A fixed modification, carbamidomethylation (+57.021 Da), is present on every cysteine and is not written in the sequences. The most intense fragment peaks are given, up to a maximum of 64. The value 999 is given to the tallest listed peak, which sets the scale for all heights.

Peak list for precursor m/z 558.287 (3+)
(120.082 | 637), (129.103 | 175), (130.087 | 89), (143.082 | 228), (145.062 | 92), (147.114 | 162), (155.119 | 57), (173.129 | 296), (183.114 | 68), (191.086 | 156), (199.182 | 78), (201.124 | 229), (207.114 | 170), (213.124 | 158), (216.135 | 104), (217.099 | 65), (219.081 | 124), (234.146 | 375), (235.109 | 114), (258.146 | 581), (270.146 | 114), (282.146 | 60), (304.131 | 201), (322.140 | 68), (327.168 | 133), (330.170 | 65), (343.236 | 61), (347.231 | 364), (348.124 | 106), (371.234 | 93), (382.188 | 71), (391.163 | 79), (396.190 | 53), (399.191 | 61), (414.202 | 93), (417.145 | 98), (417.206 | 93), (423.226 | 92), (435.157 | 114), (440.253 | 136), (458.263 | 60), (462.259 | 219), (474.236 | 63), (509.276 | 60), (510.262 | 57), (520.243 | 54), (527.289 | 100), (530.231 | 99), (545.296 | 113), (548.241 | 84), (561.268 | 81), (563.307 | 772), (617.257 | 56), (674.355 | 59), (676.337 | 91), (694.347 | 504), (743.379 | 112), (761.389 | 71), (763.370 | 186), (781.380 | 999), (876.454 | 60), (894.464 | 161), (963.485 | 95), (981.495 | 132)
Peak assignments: y1 147.114, y2 234.146, y3 347.231, y4 462.259, y5 563.307, y6 694.347, y7 781.380, y8 894.464, y9 981.495, b2 145.062, b3 258.146, b4 371.234, b5 458.263, b6 545.296, y1-H2O 129.103, y1-NH3 130.087, y2-H2O 216.135, y6-H2O 676.337, y7-H2O 763.370, y7-H2O^2+ 382.188, y8-H2O 876.454, y9-H2O 963.485, b5-H2O 440.253, b6-H2O 527.289, b7-H2O 674.355, b8-H2O 761.389, a4 343.236, internal LS-CO 173.129, internal LS-H2O 183.114, internal SM-CO 191.086, internal LS 201.124, internal SF-CO 207.114, internal SF-H2O 217.099, internal SM 219.081, internal SF 235.109, internal SSF-H2O 304.131, internal SSF 322.140, internal TDL 330.170, internal MTD 348.124, internal SMTD 435.157, Imm-F 120.082
Interpretation: SGLLSSFSLSMTDLSK
Match confidence: secure, 99%
Could also be: none
Formula: C72H121N17O26S | Calculated monoisotopic mass: 1671.8389 Da | Matched intensity: 80% | Bonds covered: 14 of 15 | Source protein: Kinesin-like protein KIF16B (KIF16B, Q96L93)

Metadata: Origin (species): Homo sapiens. The proteins underwent trypsin digestion. The fragments were produced by HCD.